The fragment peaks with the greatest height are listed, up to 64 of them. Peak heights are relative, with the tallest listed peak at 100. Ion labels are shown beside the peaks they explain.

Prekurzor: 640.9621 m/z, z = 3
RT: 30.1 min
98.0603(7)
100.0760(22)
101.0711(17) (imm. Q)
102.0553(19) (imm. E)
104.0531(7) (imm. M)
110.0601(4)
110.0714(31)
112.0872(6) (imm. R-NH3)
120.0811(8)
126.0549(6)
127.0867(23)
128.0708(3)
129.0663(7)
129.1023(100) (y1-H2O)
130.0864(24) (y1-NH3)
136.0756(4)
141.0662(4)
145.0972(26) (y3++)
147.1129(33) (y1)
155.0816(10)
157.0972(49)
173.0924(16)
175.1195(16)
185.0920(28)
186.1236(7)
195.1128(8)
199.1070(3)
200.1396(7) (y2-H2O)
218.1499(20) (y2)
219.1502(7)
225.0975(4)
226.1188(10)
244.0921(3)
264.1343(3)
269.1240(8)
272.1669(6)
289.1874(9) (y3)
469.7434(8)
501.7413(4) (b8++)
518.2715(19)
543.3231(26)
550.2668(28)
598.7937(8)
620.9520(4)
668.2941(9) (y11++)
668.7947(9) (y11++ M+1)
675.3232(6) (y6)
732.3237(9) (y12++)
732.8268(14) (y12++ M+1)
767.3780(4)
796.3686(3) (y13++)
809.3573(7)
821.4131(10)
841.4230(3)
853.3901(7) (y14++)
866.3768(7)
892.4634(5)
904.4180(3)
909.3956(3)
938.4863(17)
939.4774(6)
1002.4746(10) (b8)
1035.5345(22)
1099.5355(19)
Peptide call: [Carbamyl]-ATNKQMREEDQEEAAK (very high, 99%)
Mods: carbamylation on the N-terminus
Precursor error: +0.1 ppm
Precursor neutral mass: 1919.864 Da
Order not shown by the fragments: A1-T2, M6-E8, E9-D10, Q11-E13

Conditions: The sample was sourced from Homo sapiens. Cleavage enzyme: trypsin. Fragmentation by HCD.